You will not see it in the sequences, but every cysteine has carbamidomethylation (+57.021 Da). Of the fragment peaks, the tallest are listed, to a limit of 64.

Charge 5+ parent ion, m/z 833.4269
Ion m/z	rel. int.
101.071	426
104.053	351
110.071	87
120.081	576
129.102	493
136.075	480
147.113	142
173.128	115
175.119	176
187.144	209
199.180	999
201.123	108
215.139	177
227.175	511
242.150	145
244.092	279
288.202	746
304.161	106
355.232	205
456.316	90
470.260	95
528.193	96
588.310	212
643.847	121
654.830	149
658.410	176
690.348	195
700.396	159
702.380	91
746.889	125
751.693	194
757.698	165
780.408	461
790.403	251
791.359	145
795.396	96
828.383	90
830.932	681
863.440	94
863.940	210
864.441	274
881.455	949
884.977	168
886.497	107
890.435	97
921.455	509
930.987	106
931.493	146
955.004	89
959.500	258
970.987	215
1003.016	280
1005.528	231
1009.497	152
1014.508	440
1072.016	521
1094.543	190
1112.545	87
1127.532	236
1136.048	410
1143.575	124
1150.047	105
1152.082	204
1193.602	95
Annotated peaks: {"175.119": "y1", "288.202": "y2", "588.310": "y5", "643.847": "y11 2+", "700.396": "y12 2+", "780.408": "y13 2+", "830.932": "y14 2+", "881.455": "y15 2+", "930.987": "y16 2+", "959.500": "y17 2+", "1003.016": "y18 2+", "215.139": "b2", "456.316": "b4", "658.410": "b6", "884.977": "b16 2+", "1152.082": "b22 2+", "955.004": "b18-H2O 2+", "1005.528": "b19-H2O 2+", "1143.575": "b22-NH3 2+", "187.144": "a2", "173.128": "int VT-CO", "201.123": "int VT", "242.150": "int QL", "101.071": "Imm-Q", "104.053": "Imm-M", "110.071": "Imm-H", "120.081": "Imm-F", "136.075": "Imm-Y", "931.493": "y16 2+ isotope"}
What it could be:
  TLKLTTPTYGDLN(+0.98)HLVSATMSGVTTCLRFPGQLNADLR [90%]
Formula: C181H296N50O58S2; Precursor error: -5.0 ppm; Matched intensity: 50%; Measured neutral mass: 4162.098 Da

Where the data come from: The biological material was derived from Homo sapiens. The enzyme used for digestion was trypsin. Fragmentation = HCD.